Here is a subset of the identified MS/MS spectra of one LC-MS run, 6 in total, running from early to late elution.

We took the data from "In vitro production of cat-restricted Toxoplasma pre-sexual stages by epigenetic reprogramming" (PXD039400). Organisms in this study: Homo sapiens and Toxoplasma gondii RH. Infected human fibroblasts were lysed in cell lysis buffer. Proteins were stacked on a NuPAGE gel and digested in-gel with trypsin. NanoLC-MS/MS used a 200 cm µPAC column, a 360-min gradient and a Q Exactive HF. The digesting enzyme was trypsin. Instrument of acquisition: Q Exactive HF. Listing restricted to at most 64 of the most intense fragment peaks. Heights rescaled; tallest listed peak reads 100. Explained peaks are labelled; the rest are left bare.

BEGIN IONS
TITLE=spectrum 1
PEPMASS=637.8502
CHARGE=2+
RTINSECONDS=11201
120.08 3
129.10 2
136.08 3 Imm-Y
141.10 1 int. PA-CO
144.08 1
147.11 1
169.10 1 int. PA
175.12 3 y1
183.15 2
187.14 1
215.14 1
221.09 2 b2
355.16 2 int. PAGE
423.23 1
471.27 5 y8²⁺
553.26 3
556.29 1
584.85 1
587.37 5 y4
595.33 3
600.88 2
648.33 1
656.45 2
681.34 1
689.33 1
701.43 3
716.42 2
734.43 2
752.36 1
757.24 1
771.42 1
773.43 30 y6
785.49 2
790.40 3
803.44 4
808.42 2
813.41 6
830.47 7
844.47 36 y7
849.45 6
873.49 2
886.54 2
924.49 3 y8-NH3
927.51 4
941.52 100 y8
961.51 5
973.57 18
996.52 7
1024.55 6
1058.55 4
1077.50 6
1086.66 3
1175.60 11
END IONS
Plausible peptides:
1. YGIPAGELWLR, 0.99
Elemental formula: C61H91N15O15; Calculated mass: 1273.6819 Da; Bond coverage: 6 of 10; Species: Toxoplasma gondii

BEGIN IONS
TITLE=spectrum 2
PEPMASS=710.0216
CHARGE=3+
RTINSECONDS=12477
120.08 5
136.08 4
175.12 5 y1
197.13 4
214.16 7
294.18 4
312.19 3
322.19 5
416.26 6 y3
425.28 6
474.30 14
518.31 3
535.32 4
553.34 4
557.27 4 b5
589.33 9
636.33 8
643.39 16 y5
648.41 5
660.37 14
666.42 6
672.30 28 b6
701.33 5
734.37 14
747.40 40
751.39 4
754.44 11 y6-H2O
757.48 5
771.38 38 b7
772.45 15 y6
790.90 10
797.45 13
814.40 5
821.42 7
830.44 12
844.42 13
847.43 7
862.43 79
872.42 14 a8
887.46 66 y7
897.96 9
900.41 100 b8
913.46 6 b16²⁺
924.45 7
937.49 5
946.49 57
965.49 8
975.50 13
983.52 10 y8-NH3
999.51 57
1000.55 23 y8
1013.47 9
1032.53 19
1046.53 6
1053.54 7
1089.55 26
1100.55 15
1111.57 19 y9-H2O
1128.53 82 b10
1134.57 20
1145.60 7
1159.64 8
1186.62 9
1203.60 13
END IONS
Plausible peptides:
1. DGRLDDVEVEIDENLLQR, 0.99
Elemental formula: C88H146N26O35; Calculated mass: 2127.0444 Da; Bond coverage: 11 of 17; Species: Toxoplasma gondii

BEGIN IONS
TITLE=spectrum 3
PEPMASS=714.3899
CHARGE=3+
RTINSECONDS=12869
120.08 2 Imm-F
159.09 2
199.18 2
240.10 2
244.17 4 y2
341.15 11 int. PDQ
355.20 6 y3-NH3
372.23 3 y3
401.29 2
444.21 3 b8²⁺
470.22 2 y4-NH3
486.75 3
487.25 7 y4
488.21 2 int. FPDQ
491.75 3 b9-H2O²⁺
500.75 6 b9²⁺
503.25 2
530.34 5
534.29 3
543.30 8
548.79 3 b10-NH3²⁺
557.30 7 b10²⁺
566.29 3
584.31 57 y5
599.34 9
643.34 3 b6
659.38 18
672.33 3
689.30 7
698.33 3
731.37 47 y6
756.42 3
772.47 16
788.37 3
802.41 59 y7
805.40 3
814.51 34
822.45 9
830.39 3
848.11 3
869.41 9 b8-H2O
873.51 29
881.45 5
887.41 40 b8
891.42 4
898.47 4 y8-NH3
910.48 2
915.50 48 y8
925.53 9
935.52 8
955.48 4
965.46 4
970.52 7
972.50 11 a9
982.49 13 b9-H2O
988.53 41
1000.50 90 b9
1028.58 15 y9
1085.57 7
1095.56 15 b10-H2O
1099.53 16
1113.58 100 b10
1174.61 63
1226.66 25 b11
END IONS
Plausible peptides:
1. LGTDQKEDILILAFPDQPK, 0.99
Elemental formula: C97H157N23O31; Calculated mass: 2140.1416 Da; Bond coverage: 11 of 18; Species: Toxoplasma gondii

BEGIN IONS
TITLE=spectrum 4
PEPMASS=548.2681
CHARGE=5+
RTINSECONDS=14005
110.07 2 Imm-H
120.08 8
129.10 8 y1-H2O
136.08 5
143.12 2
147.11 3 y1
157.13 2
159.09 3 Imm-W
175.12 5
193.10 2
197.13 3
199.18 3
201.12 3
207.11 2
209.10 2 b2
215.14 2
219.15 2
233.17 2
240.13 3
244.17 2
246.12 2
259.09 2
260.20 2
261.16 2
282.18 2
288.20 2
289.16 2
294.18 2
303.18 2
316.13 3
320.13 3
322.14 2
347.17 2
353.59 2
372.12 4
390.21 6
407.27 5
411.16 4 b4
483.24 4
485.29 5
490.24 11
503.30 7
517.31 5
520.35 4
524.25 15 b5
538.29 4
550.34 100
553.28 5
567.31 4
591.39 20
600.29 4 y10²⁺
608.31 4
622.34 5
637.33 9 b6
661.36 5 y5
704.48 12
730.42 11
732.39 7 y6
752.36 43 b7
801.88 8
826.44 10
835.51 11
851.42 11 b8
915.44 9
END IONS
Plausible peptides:
1. AHSDLLDVAITSWENDTHAEQEKK, 0.90
Elemental formula: C117H181N33O43; Calculated mass: 2736.2991 Da; Bond coverage: 10 of 23

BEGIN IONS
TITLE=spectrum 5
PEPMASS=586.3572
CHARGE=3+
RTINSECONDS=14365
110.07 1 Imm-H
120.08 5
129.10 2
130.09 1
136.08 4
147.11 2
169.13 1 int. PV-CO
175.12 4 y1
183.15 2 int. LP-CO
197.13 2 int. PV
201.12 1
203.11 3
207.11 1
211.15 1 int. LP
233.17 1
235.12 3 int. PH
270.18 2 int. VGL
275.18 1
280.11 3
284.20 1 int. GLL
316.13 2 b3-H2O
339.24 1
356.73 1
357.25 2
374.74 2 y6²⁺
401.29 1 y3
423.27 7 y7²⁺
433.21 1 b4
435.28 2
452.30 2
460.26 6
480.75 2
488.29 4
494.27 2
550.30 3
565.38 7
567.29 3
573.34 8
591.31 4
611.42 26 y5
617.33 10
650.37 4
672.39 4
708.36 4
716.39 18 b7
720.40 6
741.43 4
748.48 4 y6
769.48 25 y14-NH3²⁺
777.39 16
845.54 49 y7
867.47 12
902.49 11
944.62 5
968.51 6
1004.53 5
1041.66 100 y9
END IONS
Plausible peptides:
1. TTMVGLLPVPHPIIIR, 0.99
Elemental formula: C82H141N21O19S; Calculated mass: 1756.0433 Da; Bond coverage: 7 of 15; Species: Toxoplasma gondii

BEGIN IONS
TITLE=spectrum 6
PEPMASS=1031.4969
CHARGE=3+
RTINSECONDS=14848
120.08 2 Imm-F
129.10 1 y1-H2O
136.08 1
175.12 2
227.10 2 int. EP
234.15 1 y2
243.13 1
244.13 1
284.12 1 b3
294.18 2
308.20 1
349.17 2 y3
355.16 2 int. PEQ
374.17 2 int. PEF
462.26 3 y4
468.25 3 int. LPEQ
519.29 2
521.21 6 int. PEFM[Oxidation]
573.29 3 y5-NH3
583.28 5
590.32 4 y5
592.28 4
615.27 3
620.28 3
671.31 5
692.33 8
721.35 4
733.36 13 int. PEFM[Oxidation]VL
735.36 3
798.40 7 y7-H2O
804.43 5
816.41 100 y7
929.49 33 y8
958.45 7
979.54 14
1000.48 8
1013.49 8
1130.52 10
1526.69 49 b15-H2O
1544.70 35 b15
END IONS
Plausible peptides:
1. GEPITIMHDFTSGSAPEFM[Oxidation]VLPEQIDSK, 0.90
Elemental formula: C136H210N32O46S2; Calculated mass: 3091.4518 Da; Bond coverage: 8 of 27; Species: Toxoplasma gondii